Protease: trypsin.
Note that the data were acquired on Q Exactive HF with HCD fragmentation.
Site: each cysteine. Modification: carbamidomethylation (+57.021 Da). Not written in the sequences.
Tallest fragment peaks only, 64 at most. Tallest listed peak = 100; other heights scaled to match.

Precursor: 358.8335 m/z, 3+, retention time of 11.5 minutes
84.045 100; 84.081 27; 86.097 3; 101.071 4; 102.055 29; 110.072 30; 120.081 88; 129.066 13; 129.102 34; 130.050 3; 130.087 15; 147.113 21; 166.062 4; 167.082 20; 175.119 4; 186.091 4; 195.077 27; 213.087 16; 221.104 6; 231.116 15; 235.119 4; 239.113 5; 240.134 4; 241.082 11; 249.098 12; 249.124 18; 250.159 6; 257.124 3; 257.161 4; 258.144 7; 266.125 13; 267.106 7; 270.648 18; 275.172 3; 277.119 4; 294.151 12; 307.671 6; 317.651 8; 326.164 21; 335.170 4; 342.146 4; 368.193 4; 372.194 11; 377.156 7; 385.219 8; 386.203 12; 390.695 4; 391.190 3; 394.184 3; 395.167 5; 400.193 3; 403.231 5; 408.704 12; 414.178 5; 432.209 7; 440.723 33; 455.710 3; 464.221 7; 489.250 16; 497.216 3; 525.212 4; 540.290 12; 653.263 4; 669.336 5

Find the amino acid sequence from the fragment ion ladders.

The precursor ion (m/z 358.8335, charge 3+) has a neutral mass of 1073.479 Da.

Beginning at water plus a proton (19.018), read the y ions from the C-terminus:
y1 147.113: +128.095 = K
y2 275.172: +128.059 = Q
y3 403.231: +128.059 = Q
y4 540.290: +137.059 = H
y5 669.336: +129.046 = E
Beyond the last y ion, up to the whole peptide (MH+): 405.15 = a stretch that the mass alone does not identify

Together the steps give <gap 405.15>EHQQK, with each open stretch written as its mass.

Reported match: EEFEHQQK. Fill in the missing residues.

Gap 405.15 -> EEF (405.154)
Peptide mass: 1073.478 Da (calculated).

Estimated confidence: firm, 99%
Peak annotations:
- y1, 147.113
- y2, 275.172
- y3, 403.231
- y4, 540.290
- y4++, 270.648
- y5, 669.336
- y5++, 335.170
- y6++, 408.704
- y1-H2O, 129.102
- y1-NH3, 130.087
- y2-H2O, 257.161
- y2-NH3, 258.144
- y3-H2O, 385.219
- y3-NH3, 386.203
- y5-H2O++, 326.164
- y6-NH3++, 400.193
- y7-H2O++, 464.221
- b2-H2O, 241.082
- a1, 102.055
- int. EHQ-H2O, 377.156
- int. HQQ, 394.184
- int. EHQ, 395.167
- int. FEH, 414.178
- immonium E-H2O, 84.045
- immonium K-NH3, 84.081
- immonium Q, 101.071
- immonium H, 110.072
- immonium F, 120.081